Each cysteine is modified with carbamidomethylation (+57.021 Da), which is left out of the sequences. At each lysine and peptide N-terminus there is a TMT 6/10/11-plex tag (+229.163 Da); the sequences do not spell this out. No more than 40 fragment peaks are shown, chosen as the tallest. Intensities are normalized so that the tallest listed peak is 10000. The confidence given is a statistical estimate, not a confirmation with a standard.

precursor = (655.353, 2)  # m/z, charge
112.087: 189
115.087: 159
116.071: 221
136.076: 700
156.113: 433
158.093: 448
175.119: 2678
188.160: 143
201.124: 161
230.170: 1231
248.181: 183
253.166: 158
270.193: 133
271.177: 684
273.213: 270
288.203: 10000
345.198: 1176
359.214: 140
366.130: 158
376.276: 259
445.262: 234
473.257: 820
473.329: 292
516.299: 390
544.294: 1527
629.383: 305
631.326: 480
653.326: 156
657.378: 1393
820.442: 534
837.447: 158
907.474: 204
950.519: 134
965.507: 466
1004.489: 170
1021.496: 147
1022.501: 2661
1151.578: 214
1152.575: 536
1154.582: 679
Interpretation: DQAIYSDIR - near certain
Formula: C54[13C]4H93N14[15N]O19
Matched intensity: 85%
Bonds covered: 8 of 8
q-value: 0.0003
Protein match: Proteasome activator complex subunit 2 (PSME2, I3JHK6)
Location: 201-209
Species: Oreochromis niloticus
Precursor neutral mass: 1308.691 Da
Order taken from the database: none
Peak identities: 288.203: y2; 175.119: y1; 1022.501: b7; 544.294: b3; 657.378: b4; 230.170: whole tag; 345.198: b1; 473.257: b2; 136.076: immonium Y; 271.177: y2-NH3; 820.442: b5; 965.507: y8; 158.093: y1-NH3; 516.299: a3; 629.383: a4; 445.262: a2; 907.474: b6; 112.087: immonium R-NH3; 1004.489: b7-H2O; 366.130: internal YSD; 837.447: y7; 653.326: y5; 270.193: y2-H2O

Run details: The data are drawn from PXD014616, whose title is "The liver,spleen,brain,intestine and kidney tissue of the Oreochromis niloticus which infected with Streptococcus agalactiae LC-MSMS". The sample derives from Oreochromis niloticus niloticus. Sample details: fraction: 5. Protease for the digest: trypsin. For these measurements the instrument was Q Exactive and fragmentation was done by HCD.